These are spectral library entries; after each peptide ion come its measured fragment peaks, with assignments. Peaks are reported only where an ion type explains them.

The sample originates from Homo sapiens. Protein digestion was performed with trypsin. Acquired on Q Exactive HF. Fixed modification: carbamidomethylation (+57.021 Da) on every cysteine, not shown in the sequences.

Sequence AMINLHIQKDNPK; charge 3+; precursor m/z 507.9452
104.053	7	immonium M
110.072	55	immonium H
129.103	47	y1-H2O
130.086	8	y1-NH3
147.113	18	y1
175.090	100	a2
200.139	7	internal IN-CO
203.085	34	b2
223.155	16	internal LH-CO
226.156	8	y2-H2O
228.134	24	internal IN
244.166	37	y2
251.151	30	internal LH
358.208	16	y3
365.191	7	y6^2
473.234	5	y4
478.275	8	internal INLH
490.272	34	y8^2
546.809	21	y9^2
595.320	16	y10-NH3^2
601.332	8	y5
603.833	33	y10^2
651.860	6	y11-NH3^2
660.372	31	y11^2
712.363	6	y6-NH3
729.379	21	y6
842.478	35	y7
979.520	22	y8
How sure: 99%